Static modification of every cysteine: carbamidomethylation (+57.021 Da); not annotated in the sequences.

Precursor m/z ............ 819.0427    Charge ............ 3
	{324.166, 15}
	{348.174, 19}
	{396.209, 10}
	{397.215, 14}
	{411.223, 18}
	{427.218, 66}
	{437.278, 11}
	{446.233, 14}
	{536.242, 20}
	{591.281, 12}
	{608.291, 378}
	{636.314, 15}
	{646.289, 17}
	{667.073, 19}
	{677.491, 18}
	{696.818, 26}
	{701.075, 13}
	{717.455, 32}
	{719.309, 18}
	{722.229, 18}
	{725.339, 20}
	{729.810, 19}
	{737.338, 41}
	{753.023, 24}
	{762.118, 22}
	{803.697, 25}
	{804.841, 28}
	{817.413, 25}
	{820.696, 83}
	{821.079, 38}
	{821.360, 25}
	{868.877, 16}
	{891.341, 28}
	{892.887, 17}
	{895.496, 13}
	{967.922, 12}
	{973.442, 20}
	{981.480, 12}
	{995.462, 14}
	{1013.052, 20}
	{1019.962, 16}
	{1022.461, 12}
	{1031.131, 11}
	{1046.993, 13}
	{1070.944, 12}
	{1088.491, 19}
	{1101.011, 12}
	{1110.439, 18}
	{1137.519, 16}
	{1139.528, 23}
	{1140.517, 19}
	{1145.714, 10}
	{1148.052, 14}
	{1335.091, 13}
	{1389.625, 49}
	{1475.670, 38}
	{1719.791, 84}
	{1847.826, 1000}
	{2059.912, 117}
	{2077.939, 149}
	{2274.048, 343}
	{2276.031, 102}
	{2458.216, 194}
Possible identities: {"VHSPSGAVEECHVSELEPDK(+86.04)Y": "low, 40%"}
Peak annotations:
	{324.166, 15} (b3)
	{348.174, 19} (unassigned)
	{396.209, 10} (y2)
	{397.215, 14} (unassigned)
	{411.223, 18} (unassigned)
	{427.218, 66} (int. PDK(+86.04))
	{437.278, 11} (unassigned)
	{446.233, 14} (unassigned)
	{536.242, 20} (unassigned)
	{591.281, 12} (unassigned)
	{608.291, 378} (y4)
	{636.314, 15} (b7)
	{646.289, 17} (unassigned)
	{667.073, 19} (unassigned)
	{677.491, 18} (unassigned)
	{696.818, 26} (unassigned)
	{701.075, 13} (unassigned)
	{717.455, 32} (unassigned)
	{719.309, 18} (unassigned)
	{722.229, 18} (unassigned)
	{725.339, 20} (unassigned)
	{729.810, 19} (unassigned)
	{737.338, 41} (y5)
	{753.023, 24} (unassigned)
	{762.118, 22} (unassigned)
	{803.697, 25} (unassigned)
	{804.841, 28} (unassigned)
	{817.413, 25} (unassigned)
	{820.696, 83} (unassigned)
	{821.079, 38} (unassigned)
	{821.360, 25} (unassigned)
	{868.877, 16} (unassigned)
	{891.341, 28} (unassigned)
	{892.887, 17} (unassigned)
	{895.496, 13} (unassigned)
	{967.922, 12} (unassigned)
	{973.442, 20} (unassigned)
	{981.480, 12} (unassigned)
	{995.462, 14} (unassigned)
	{1013.052, 20} (unassigned)
	{1019.962, 16} (unassigned)
	{1022.461, 12} (unassigned)
	{1031.131, 11} (unassigned)
	{1046.993, 13} (unassigned)
	{1070.944, 12} (unassigned)
	{1088.491, 19} (unassigned)
	{1101.011, 12} (y19-H2O++)
	{1110.439, 18} (unassigned)
	{1137.519, 16} (b20++)
	{1139.528, 23} (unassigned)
	{1140.517, 19} (unassigned)
	{1145.714, 10} (unassigned)
	{1148.052, 14} (unassigned)
	{1335.091, 13} (unassigned)
	{1389.625, 49} (b13)
	{1475.670, 38} (unassigned)
	{1719.791, 84} (unassigned)
	{1847.826, 1000} (b17)
	{2059.912, 117} (b19)
	{2077.939, 149} (unassigned)
	{2274.048, 343} (b20)
	{2276.031, 102} (unassigned)
	{2458.216, 194} (unassigned)

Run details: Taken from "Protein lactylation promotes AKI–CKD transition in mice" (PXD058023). The sample derives from Mus musculus. Sample conditions: material: kidney. Protease for the digest: trypsin. Instrument for these spectra: timsTOF Pro. Charge deconvolution was applied to those fragments whose charge was readable.